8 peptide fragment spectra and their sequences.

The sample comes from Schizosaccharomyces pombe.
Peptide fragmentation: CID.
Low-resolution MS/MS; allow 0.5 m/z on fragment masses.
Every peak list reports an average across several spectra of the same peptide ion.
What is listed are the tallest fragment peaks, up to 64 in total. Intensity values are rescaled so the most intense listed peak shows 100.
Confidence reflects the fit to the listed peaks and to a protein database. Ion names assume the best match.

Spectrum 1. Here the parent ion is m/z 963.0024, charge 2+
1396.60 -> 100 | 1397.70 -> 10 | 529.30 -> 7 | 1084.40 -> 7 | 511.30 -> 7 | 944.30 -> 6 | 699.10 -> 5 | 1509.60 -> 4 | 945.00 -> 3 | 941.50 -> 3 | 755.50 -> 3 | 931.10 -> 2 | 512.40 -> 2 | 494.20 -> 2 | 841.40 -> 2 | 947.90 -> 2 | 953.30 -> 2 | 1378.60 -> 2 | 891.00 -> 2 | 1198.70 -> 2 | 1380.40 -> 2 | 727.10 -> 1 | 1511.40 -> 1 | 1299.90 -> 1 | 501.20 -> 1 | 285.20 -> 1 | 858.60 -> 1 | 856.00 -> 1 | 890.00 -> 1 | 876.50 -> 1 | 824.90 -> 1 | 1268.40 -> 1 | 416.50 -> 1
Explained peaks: y9²⁺ 494.20, b5-H2O 511.30, b5 529.30, y14²⁺ 755.50, y10 1084.40, y13-H2O 1378.60, y13 1396.60, y13 iso1 1397.70, y14 1509.60
Leading candidate: NTSLIPTNPEEAVNNALK
Confidence in the match: 90%

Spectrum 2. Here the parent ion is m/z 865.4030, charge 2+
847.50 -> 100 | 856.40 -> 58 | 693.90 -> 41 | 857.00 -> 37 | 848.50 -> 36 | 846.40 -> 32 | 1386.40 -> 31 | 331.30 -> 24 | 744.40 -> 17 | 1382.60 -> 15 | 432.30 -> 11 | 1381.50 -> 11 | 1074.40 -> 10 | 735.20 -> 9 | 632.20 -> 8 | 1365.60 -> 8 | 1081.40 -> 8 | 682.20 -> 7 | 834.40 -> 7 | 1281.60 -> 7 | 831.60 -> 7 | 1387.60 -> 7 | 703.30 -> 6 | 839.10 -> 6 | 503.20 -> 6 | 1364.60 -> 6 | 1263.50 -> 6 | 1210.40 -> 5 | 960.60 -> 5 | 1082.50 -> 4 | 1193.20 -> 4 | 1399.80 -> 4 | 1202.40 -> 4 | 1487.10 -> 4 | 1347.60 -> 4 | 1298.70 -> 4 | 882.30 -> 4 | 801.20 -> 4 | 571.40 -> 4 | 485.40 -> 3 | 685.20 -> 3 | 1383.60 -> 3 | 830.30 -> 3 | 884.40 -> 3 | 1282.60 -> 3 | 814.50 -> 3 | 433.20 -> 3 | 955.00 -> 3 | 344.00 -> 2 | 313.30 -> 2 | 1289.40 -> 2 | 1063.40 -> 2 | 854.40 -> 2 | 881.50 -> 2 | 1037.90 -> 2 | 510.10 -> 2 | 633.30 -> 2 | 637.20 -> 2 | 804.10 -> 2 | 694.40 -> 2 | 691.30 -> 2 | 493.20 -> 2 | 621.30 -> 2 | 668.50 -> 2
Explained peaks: y3 331.30, b3 344.00, y4 432.30, y4 iso1 433.20, y5 503.20, y6 632.20, y6 iso1 633.30, y13²⁺ 693.90, y7 703.30, y14-H2O²⁺ 735.20, y14²⁺ 744.40, parent-H2O²⁺ 856.40, b8-NH3 882.30, y10 1074.40, b10-NH3 1081.40, b10-NH3 iso1 1082.50, y11 1202.40, b11-NH3 1210.40, b12-NH3 1281.60, b12-NH3 iso1 1282.60, y12 1289.40, b13-H2O 1381.50, b13-NH3 1382.60, b13-NH3 iso1 1383.60, y13 1386.40, y13 iso1 1387.60
Leading candidate: QNTPSQNEQAEATPSK
Confidence in the match: 99%

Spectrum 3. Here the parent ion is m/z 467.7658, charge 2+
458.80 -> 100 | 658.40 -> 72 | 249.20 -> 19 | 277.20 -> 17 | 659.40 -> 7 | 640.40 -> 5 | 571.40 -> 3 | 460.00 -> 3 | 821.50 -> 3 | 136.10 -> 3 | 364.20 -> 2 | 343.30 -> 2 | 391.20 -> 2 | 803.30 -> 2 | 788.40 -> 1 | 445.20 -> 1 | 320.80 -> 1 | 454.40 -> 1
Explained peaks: imm(Y) 136.10, a2 249.20, b2 277.20, y3 343.30, b3 364.20, parent-H2O²⁺ 458.80, y5 571.40, y6-H2O 640.40, y6 658.40, y6 iso1 659.40, b7 788.40, y7 821.50
Leading candidate: LYSVEPVK
Confidence in the match: 99%

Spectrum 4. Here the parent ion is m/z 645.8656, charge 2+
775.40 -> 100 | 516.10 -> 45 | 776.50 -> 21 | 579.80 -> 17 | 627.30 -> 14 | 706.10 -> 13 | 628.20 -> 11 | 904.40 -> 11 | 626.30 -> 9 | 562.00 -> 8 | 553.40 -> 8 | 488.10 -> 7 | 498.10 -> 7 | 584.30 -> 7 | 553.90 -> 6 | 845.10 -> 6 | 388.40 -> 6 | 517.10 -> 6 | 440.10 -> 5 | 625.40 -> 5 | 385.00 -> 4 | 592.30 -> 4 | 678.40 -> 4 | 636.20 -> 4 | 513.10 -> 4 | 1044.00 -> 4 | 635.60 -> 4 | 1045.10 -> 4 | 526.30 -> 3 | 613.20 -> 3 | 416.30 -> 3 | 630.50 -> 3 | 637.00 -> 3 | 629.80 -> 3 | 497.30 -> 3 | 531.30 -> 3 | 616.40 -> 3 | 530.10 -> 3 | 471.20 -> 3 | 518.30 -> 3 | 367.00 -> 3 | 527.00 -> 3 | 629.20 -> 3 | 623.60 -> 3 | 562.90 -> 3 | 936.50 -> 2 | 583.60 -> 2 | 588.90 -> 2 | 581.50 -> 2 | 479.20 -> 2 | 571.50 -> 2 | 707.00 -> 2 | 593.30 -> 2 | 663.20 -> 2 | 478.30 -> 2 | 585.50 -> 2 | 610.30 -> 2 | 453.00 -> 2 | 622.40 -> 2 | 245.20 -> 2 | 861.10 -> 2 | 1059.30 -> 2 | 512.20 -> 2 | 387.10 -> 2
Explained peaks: b4 387.10, a5 488.10, b5-H2O 498.10, b5 516.10, b5 iso1 517.10, b6 613.20, y6 678.40, y7 775.40, y7 iso1 776.50, b9 or y8 904.40
Leading candidate: LAAMEPPPPVLR
Confidence in the match: 99%

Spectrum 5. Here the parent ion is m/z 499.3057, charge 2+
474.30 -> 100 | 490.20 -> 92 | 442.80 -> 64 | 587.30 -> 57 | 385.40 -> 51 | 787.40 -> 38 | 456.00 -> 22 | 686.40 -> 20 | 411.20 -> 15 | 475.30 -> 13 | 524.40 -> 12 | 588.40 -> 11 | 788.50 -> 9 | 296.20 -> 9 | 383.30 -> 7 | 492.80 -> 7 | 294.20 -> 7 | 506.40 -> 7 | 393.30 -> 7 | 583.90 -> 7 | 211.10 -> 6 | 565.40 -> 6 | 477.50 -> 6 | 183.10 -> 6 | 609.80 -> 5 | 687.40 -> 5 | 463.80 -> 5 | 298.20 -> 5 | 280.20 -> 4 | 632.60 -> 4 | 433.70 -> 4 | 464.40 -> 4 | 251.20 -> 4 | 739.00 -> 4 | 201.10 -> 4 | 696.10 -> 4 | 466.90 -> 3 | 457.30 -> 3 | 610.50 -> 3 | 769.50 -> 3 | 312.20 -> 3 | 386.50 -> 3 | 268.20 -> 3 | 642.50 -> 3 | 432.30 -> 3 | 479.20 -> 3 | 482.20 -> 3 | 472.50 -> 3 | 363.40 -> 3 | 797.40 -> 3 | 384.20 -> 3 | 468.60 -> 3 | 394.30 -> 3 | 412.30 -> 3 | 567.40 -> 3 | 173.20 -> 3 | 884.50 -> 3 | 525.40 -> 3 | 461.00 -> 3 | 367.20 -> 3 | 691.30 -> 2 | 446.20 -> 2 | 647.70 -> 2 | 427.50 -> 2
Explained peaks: a2 183.10, b2 211.10, b3 312.20, y7-H2O²⁺ 385.40, b4-H2O 393.30, b4 411.20, b4 iso1 412.30, y8²⁺ 442.80, y4 474.30, y4 iso1 475.30, parent-H2O²⁺ 490.20, b5 524.40, b5 iso1 525.40, y5 587.30, y5 iso1 588.40, y6 686.40, y6 iso1 687.40, y7-H2O 769.50, y7 787.40, y7 iso1 788.50, y8 884.50
Leading candidate: LPTVIPTTR
Confidence in the match: 99%

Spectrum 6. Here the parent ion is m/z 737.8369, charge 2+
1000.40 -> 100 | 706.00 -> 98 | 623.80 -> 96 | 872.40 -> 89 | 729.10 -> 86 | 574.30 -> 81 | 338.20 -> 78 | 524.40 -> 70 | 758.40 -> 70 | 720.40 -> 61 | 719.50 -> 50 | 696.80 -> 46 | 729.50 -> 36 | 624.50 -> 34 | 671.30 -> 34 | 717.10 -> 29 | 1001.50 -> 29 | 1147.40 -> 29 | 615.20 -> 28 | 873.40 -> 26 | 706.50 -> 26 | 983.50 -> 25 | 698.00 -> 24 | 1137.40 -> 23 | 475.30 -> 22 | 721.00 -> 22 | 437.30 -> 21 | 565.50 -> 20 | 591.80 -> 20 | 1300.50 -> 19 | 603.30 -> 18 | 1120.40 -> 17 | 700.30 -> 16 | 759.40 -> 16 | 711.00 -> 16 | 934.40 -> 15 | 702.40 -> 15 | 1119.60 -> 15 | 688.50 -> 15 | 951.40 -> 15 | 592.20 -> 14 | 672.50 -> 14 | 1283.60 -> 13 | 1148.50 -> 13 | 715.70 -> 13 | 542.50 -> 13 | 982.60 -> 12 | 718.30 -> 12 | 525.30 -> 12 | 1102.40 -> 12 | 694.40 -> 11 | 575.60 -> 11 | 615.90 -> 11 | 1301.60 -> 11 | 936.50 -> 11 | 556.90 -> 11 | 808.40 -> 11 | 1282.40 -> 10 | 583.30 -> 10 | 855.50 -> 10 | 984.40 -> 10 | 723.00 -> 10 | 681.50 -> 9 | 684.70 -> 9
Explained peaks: y2 338.20, y3 437.30, b4 475.30, y4 524.40, y4 iso1 525.30, y9²⁺ 574.30, b5 603.30, y10²⁺ 623.80, y5 671.30, y11²⁺ 681.50, b6-NH3 700.30, parent-H2O²⁺ 729.10, y6 758.40, y6 iso1 759.40, y7 872.40, y7 iso1 873.40, b8-NH3 934.40, b8 951.40, y8 1000.40, y8 iso1 1001.50, b10-H2O 1119.60, b10-NH3 1120.40, b10 1137.40, y9 1147.40, y9 iso1 1148.50, b11-H2O 1282.40, b11-NH3 1283.60, b11 1300.50, b11 iso1 1301.60
Leading candidate: LDVM(ox)QNSM(ox)SVYR
Confidence in the match: 99%

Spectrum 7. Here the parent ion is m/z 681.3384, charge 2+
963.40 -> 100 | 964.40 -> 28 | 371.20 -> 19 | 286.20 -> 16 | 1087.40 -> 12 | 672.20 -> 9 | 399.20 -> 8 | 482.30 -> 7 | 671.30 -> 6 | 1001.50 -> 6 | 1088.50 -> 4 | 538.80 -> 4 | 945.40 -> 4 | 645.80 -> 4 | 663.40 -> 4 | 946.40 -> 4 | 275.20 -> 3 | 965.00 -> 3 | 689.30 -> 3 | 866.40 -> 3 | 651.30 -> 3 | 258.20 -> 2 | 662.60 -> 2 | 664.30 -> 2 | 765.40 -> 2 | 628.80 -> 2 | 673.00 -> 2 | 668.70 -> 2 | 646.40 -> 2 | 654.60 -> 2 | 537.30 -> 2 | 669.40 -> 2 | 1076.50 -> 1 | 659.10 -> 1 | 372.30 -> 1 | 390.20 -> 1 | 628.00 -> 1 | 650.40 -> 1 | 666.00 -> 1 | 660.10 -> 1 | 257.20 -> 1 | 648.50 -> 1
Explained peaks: y2 275.20, b3 286.20, a4 371.20, y3 390.20, b4 399.20, y8²⁺ 482.30, y4 537.30, y9²⁺ 538.80, y5 651.30, parent-H2O²⁺ 672.20, y6 765.40, y7 866.40, y8-H2O 945.40, y8 963.40, y8 iso1 964.40, b10 1087.40, b10 iso1 1088.50
Leading candidate: LGDIPTNNFDQK
Confidence in the match: 99%

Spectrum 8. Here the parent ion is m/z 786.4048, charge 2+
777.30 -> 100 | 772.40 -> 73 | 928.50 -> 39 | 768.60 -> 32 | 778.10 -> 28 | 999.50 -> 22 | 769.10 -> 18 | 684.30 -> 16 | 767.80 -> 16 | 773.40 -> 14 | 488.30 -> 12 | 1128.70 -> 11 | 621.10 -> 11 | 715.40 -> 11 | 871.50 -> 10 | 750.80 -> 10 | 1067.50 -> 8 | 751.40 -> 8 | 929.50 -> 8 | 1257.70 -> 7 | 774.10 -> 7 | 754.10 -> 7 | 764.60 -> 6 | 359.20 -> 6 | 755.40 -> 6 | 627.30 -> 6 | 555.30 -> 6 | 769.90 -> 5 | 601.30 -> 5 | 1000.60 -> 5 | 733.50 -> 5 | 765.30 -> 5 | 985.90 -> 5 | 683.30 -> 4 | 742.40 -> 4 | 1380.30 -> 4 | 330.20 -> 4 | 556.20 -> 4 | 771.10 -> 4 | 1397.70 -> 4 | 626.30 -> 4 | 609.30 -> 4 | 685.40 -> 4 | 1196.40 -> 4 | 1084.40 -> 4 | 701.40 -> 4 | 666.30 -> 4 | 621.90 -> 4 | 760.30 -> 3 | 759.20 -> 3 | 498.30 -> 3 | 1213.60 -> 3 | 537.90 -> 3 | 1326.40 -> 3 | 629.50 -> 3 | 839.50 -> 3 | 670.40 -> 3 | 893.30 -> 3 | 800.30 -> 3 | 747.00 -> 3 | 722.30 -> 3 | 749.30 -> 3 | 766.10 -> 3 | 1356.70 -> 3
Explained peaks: y3 359.20, y4 488.30, b5-H2O 555.30, y5 601.30, b6-H2O 626.30, b6-NH3 627.30, y12²⁺ 629.50, b7-H2O 683.30, b7-NH3 684.30, b7-NH3 iso1 685.40, b7 701.40, y6 715.40, y7-NH3 755.40, y7 772.40, y7 iso1 773.40, parent-H2O²⁺ 777.30, b8 800.30, b9-H2O 839.50, y8 871.50, y9 928.50, y9 iso1 929.50, y10 999.50, y10 iso1 1000.60, b11-NH3 1067.50, b11 1084.40, y11 1128.70, b12 1213.60, y12 1257.70, y13 1356.70, b14 1397.70
Leading candidate: QSVEEAGVGNLELAR
Confidence in the match: 99%